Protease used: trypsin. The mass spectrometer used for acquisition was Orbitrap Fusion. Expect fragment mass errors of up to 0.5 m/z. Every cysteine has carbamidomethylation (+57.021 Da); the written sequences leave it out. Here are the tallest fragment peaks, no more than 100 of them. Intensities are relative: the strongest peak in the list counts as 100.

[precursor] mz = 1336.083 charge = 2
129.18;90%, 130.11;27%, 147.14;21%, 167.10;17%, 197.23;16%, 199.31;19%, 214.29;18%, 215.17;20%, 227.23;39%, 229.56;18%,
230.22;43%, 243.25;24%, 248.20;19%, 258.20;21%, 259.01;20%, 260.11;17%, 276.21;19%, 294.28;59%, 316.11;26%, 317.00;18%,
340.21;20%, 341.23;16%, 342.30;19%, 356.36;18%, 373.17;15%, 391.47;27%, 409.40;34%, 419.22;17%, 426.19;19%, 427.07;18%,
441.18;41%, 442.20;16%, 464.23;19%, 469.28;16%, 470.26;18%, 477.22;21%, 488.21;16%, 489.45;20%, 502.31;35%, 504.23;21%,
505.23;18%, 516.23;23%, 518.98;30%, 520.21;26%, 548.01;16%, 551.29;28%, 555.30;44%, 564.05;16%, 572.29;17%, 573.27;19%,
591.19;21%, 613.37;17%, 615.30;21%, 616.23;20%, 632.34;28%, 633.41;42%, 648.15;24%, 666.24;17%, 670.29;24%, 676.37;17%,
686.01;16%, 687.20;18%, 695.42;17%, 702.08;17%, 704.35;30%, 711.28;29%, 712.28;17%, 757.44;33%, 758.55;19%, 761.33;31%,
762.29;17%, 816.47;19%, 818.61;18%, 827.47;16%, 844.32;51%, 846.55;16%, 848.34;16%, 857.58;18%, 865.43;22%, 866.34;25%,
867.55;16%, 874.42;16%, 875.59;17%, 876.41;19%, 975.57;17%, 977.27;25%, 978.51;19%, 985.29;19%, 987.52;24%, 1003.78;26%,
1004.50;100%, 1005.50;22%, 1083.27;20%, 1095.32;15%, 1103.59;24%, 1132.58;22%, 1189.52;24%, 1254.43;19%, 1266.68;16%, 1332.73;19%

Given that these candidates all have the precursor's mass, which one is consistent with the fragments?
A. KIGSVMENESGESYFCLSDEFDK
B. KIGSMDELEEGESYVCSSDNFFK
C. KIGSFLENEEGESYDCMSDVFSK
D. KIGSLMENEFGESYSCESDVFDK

KIGSMDELEEGESYVCSSDNFFK, candidate B.

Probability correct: 99%
Peaks accounted for:
- 147.14: y(1)
- 294.28: y(2)
- 441.18: y(3)
- 555.30: y(4)
- 670.29: y(5)
- 757.44: y(6)
- 844.32: y(7)
- 1004.50: y(8)
- 1103.59: y(9)
- 1266.68: y(10)
- 632.34: b(6)
- 761.33: b(7)
- 874.42: b(8)
- 1132.58: b(10)
- 1189.52: b(11)
- 129.18: y(1)-H2O
- 276.21: y(2)-H2O
- 615.30: b(6)-NH3
- 857.58: b(8)-NH3
- 214.29: a(2)
- 846.55: a(8)
- 975.57: a(9)
- 442.20: y(3) M+1
- 758.55: y(6) M+1
- 762.29: b(7) M+1
- 1005.50: y(8) M+1